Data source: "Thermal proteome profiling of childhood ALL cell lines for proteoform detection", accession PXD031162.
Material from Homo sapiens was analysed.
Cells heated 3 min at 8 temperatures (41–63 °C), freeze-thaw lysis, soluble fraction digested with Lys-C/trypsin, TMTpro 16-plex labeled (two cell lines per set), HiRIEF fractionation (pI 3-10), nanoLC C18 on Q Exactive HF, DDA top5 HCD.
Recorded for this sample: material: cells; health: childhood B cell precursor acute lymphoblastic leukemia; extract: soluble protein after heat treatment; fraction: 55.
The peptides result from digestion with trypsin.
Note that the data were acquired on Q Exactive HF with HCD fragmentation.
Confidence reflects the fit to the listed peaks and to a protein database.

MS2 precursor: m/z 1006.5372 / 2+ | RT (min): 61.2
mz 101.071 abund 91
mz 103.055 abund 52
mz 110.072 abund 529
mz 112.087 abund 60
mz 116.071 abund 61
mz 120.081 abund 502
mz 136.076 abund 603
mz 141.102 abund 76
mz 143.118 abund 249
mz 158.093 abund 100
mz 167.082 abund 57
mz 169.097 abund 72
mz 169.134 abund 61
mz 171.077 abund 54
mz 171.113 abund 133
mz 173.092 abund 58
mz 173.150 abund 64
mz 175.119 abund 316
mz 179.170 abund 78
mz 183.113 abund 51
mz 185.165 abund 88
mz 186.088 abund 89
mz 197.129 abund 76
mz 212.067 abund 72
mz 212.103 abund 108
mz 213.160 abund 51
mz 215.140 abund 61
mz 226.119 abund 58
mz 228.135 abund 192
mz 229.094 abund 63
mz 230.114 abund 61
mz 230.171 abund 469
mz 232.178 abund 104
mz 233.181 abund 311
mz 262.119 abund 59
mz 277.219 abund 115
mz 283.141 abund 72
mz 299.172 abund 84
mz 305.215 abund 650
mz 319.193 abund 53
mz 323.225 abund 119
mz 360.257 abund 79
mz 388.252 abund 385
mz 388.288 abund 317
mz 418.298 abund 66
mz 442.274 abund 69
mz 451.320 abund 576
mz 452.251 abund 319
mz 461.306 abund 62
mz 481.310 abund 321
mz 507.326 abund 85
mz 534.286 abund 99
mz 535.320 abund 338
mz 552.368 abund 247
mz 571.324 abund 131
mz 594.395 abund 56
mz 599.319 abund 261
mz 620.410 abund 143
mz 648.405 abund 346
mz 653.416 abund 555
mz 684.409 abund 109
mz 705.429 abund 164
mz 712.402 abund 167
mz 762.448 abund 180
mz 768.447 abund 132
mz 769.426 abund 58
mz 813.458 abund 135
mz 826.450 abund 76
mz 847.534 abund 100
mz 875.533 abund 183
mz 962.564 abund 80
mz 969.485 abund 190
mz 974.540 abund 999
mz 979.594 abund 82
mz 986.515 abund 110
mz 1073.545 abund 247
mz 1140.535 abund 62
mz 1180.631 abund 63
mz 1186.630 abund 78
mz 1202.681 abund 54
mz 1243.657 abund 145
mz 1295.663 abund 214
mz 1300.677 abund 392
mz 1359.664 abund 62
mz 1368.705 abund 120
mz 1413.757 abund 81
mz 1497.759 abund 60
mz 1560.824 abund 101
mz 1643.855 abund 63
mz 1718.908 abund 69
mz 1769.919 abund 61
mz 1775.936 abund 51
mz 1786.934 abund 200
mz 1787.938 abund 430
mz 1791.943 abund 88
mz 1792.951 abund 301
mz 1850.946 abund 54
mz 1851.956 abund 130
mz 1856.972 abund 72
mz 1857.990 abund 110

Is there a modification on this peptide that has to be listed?
Affirmative: a TMTpro tag on the N-terminus, oxidation on M1, dioxidation on W8 and a TMTpro tag on K12.

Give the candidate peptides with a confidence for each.
[TMTpro]-M[Oxidation]FIGGLSW[Dioxidation]DTTK[TMTpro]
Certainty: 90%

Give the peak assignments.
imm F at 120.08 | int. IGG at 228.14 | tag ion at 305.22 | y_1 at 451.32 | b_1 at 452.25 | b_2-CH4SO at 535.32 | y_2 at 552.37 | a_2 at 571.32 | b_2 at 599.32 | b_3-CH4SO at 648.41 | y_3 at 653.42 | a_3 at 684.41 | b_4-CH4SO at 705.43 | b_3 at 712.40 | b_5-CH4SO at 762.45 | y_4 at 768.45 | b_4 at 769.43 | b_5 at 826.45 | b_6-CH4SO at 875.53 | b_7-CH4SO at 962.56 | y_5-NH3 at 969.49 | precursor-CH4SO^2 at 974.54 | y_5 at 986.52 | y_6 at 1073.55 | b_8-CH4SO at 1180.63 | y_7 at 1186.63 | y_8 at 1243.66 | b_9-CH4SO at 1295.66 | y_9 at 1300.68 | b_9 at 1359.66 | y_10 at 1413.76 | b_11-CH4SO at 1497.76 | y_11 at 1560.82

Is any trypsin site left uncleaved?
There are none.

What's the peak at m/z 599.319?
The peak at m/z 599.319 is b_2: the first 2 residues (MF), charge 1+.

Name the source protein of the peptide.
Heterogeneous nuclear ribonucleoprotein D0 (HNRNPD, Q14103), residues 99 to 110.